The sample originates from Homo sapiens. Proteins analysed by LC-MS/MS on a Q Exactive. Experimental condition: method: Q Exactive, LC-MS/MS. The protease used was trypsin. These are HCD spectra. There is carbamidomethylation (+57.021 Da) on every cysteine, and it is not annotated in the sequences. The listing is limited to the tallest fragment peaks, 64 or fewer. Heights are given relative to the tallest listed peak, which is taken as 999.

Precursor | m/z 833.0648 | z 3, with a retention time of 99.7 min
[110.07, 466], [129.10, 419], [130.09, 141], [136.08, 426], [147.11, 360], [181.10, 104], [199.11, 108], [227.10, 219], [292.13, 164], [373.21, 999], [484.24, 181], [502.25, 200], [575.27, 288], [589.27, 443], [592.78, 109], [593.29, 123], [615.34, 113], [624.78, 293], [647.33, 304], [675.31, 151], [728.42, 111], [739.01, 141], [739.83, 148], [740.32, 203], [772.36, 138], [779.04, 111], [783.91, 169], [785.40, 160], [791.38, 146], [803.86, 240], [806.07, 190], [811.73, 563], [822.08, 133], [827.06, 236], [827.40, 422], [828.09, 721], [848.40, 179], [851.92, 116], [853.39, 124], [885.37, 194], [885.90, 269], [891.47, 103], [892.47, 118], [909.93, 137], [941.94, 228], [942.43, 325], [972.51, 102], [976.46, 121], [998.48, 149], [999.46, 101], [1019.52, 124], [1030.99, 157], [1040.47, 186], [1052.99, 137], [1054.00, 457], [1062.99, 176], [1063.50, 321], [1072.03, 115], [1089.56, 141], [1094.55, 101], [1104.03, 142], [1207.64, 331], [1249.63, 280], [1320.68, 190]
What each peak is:
147.11: y1 +K
373.21: y3 +PE
502.25: y4 +E
615.34: y5 +I
728.42: y6 +L
891.47: y7 +Y
1019.52: y8 +Q
1249.63: y10 +TE
1320.68: y11 +A
292.13: b2 +YQ
1040.47: b8
589.27: b9^2 +H
624.78: b10^2 +A
675.31: b11^2 +T
739.83: b12^2 +E
803.86: b13^2 +Q
941.94: b15^2 +YL
998.48: b16^2 +I
1062.99: b17^2 +E
129.10: y1-H2O
130.09: y1-NH3
484.24: y4-H2O
1054.00: b17-H2O^2
811.73: parent-CH4SO^3
827.06: parent-H2O^3
827.40: parent-NH3^3
199.11: int(EP-CO)
227.10: int(EP)
110.07: imm(H)
136.08: imm(Y)
1063.50: b17^2 isotope
Candidate: YQM(ox)TRTGWHATEQYLIEPEK
Estimated confidence: 99%
Not ruled out: none
Formula: C111H165N29O35S
Calculated mass: 2496.1744 Da
Mass error: -0.7 ppm
Explained intensity: 59%
Protein's organism: Homo sapiens
Neutral mass: 2496.173 Da